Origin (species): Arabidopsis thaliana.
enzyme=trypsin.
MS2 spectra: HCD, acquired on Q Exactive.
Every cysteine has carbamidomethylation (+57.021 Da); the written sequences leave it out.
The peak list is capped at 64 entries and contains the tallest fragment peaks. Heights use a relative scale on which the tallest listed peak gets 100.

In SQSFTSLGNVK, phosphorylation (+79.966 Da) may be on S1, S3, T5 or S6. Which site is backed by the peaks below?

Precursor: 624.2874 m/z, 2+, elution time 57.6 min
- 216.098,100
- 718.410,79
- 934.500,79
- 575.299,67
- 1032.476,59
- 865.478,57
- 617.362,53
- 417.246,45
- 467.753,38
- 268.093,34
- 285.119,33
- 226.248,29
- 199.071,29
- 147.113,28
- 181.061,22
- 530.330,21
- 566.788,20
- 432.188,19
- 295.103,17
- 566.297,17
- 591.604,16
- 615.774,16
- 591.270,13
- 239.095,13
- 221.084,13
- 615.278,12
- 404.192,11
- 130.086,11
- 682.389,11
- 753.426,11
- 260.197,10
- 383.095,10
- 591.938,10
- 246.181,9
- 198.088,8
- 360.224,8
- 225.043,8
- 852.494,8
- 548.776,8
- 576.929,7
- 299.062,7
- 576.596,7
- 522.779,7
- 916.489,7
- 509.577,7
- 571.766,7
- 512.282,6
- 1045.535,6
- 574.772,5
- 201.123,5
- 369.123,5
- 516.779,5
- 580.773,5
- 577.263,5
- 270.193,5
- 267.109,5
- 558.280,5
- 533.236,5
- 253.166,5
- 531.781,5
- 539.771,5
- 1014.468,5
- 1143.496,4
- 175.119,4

Modification site S3, peptide SQS(+79.97)FTSLGNVK. S3 accounts for b2 at 216.098, y10++ at 580.773 and y9 at 1032.476, which S1 cannot do. Ion(s) b3 at 383.095, y7 at 718.410 and y8 at 865.478: match for S3, no match for T5. The signal assigned to y6 at 617.362, y7 at 718.410 and y8 at 865.478 is compatible with S3 and not with S6.

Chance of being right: 99%
Assignments: b2 (216.10) | y7 (718.41) | y9-H3PO4 (934.50) | precursor-H3PO4++ (575.30) | y9 (1032.48) | y8 (865.48) | y6 (617.36) | y4 (417.25) | y9-H3PO4++ (467.75) | b3-H3PO4 (285.12) | b2-NH3 (199.07) | y1 (147.11) | y5 (530.33) | b4-H3PO4 (432.19) | precursor-NH3++ (615.77) | precursor-H2O++ (615.28) | y1-NH3 (130.09) | b3 (383.10) | y2 (246.18) | b2-H2O (198.09) | y3 (360.22) | y10-H2O++ (571.77) | internal-SL (201.12) | y10++ (580.77) | b5-H3PO4 (533.24) | y10-H3PO4++ (531.78) | y9-H2O (1014.47)